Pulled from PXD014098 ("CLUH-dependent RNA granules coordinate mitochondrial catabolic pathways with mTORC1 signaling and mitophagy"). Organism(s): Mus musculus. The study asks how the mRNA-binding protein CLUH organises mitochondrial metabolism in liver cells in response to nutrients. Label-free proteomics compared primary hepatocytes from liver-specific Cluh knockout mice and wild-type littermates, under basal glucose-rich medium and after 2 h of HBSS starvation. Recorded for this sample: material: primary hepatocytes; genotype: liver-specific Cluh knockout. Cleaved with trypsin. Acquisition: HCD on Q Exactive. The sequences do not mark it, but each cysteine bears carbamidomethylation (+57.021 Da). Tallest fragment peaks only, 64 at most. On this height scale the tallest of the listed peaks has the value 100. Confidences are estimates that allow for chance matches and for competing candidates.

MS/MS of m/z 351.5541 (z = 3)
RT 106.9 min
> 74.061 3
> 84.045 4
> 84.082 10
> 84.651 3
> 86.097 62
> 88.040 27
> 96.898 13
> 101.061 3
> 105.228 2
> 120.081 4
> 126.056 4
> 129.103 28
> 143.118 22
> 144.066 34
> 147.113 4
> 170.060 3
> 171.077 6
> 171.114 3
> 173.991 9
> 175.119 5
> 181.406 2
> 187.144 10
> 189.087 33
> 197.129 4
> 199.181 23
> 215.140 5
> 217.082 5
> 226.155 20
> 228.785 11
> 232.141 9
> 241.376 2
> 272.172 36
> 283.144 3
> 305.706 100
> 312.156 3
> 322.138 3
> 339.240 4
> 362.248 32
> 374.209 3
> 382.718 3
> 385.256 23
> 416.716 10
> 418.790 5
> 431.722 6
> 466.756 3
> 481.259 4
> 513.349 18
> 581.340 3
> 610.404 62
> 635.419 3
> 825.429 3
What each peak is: 175.119 y1 +R, 272.172 y2 +P, 385.256 y3 +L, 513.349 y4 +K, 610.404 y5 +P, 305.706 y5++, 362.248 y6++ +L, 418.790 y7++ +L, 217.082 b2 +DT, 312.156 b3-H2O, 88.040 a1, 189.087 a2, 187.144 int. TL-CO, 197.129 int. TL-H2O, 215.140 int. TL, 226.155 int. PK, 339.240 int. LPK, 74.061 immonium T, 84.082 immonium K-NH3, 86.097 immonium L/I
Peptide: DTLLPKLPR (very strong)
Modified residues: none; Molecular formula: C48H85N13O13; Precursor error: +1.4 ppm; Bonds covered: 7 of 8; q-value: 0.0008; Neutral mass: 1051.640 Da; Order not fixed by the main ion series: D1-T2